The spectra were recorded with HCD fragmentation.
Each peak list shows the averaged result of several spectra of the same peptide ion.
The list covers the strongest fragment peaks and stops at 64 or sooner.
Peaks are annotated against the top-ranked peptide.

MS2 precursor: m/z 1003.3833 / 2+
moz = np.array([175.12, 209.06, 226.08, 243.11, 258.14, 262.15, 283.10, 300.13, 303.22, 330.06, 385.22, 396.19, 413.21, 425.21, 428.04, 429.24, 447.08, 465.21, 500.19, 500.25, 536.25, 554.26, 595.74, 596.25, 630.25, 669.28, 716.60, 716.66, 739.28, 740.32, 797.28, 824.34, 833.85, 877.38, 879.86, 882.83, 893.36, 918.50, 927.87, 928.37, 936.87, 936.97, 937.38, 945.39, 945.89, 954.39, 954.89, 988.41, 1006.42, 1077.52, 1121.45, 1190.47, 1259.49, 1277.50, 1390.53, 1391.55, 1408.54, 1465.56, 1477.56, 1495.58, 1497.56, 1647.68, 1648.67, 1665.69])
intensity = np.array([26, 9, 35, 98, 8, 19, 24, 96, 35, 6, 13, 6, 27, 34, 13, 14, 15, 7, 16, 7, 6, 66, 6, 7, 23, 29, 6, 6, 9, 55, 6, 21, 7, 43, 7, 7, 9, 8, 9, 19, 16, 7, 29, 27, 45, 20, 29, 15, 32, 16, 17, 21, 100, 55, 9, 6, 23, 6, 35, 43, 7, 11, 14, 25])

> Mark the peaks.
{"175.12": "y1", "262.15": "y2", "425.21": "y3", "554.26": "y4", "669.28": "y5", "740.32": "y6", "877.38": "y7", "1006.42": "y8", "1121.45": "y9", "797.28": "y13++", "243.11": "b2", "300.13": "b3", "413.21": "b4", "500.25": "b5", "536.25": "y4-H2O", "988.41": "y8-H2O", "1190.47": "y10-H3PO4", "595.74": "y10-H3PO4++", "1277.50": "y11-H3PO4", "1408.54": "y12-H3PO4", "1495.58": "y13-H3PO4", "1665.69": "y15-H3PO4", "226.08": "b2-NH3", "283.10": "b3-NH3", "396.19": "b4-NH3", "385.22": "a4", "954.39": "precursor-H3PO4++", "258.14": "int(GLS)", "596.25": "y10-H3PO4++ isotope", "954.89": "precursor-H3PO4++ isotope"}

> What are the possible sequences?
NQGLSMSS(+79.97)DEHADEYSR
How sure: 0.98

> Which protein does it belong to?
PF03932 family protein CutC (cutC, P67826), residues 211 to 227.